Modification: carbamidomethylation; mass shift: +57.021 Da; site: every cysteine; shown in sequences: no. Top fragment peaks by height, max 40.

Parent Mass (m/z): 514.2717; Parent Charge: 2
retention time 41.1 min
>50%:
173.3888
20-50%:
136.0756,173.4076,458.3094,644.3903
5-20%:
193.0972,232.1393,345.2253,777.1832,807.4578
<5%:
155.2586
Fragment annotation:
  232.14 y2
  345.23 y3
  458.31 y4
  644.39 y5
  807.46 y6
  193.10 a2
  136.08 imm(Y)
Sequence: GYYWLLGR (high, 99%)
Share of listed intensity explained: 46% | Backbone bonds with an ion: 5 of 7 | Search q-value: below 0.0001 | Protein match: Acetate--CoA ligase (acsA2, A0A0D8FRT3) | Residues: 515-522 | Protein's organism: Ferrimicrobium acidiphilum | Measured neutral mass: 1026.529 Da | Cleavage: one end was not made by the enzyme

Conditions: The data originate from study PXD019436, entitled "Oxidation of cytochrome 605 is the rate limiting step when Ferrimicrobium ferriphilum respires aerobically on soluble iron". The sample under study is from Ferrimicrobium acidiphilum DSM 19497. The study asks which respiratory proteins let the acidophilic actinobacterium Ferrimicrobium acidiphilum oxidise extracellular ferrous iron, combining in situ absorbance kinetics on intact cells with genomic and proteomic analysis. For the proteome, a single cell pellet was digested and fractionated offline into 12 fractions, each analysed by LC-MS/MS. Enzyme: trypsin. Spectra from Orbitrap Fusion, fragmentation method HCD.